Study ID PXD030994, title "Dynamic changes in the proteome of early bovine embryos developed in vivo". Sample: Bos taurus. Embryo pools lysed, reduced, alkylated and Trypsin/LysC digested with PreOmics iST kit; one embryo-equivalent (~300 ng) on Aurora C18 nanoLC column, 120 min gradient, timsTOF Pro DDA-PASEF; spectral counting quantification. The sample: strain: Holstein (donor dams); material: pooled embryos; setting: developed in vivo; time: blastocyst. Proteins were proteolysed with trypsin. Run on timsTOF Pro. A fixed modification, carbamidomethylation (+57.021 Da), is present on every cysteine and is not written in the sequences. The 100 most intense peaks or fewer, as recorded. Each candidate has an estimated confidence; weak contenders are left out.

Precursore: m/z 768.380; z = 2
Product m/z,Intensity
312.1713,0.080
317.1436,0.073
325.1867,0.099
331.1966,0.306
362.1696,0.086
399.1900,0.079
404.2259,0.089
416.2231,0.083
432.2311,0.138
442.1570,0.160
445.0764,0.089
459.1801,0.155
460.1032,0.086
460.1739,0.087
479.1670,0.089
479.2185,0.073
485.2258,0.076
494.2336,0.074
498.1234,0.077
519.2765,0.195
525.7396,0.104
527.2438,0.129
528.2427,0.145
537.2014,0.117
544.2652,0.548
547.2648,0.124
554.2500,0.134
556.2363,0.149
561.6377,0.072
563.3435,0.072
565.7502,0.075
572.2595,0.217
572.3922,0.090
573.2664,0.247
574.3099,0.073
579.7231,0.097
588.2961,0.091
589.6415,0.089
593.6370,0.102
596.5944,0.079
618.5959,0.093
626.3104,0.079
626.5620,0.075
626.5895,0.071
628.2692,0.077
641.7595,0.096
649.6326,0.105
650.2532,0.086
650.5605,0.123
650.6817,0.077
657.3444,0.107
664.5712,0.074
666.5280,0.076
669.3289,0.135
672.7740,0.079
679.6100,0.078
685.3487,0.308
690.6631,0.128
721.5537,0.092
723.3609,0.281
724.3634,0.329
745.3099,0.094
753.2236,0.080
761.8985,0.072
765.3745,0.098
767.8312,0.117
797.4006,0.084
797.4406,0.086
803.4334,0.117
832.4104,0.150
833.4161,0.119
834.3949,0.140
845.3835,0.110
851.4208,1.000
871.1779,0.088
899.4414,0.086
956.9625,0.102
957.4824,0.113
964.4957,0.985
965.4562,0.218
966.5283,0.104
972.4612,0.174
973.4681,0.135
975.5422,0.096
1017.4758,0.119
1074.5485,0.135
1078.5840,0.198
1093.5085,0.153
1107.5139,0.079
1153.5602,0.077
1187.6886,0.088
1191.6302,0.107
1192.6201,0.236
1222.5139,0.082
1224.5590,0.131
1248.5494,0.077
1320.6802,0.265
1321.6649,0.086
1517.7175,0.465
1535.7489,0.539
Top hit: SQENILQGFSTPSK
Assignment confidence: 99%
Modifications: none
Theoretical neutral mass: 1534.7627 Da
Matched intensity: 34%
Bonds covered: 8 of 13
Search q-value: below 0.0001
Measured neutral mass: 1534.745 Da
Order taken from the database: S1-Q2, G8-F9, S10-T11, P12-K14
Assigned peaks:
| m/z | ion |
|---|---|
| 331.1966 | y3+ +PSK |
| 519.2765 | y5+ +ST |
| 723.3609 | y7+ +GF |
| 851.4208 | y8+ +Q |
| 964.4957 | y9+ +L |
| 1191.6302 | y11+ +NI |
| 1320.6802 | y12+ +E |
| 459.1801 | b4+ |
| 572.2595 | b5+ +I |
| 685.3487 | b6+ +L |
| 1017.4758 | b9+ +QGF |
| 834.3949 | y8-NH3+ |
| 442.1570 | b4-NH3+ |
| 554.2500 | b5-H2O+ |
| 317.1436 | a3+ |
| 544.2652 | a5+ |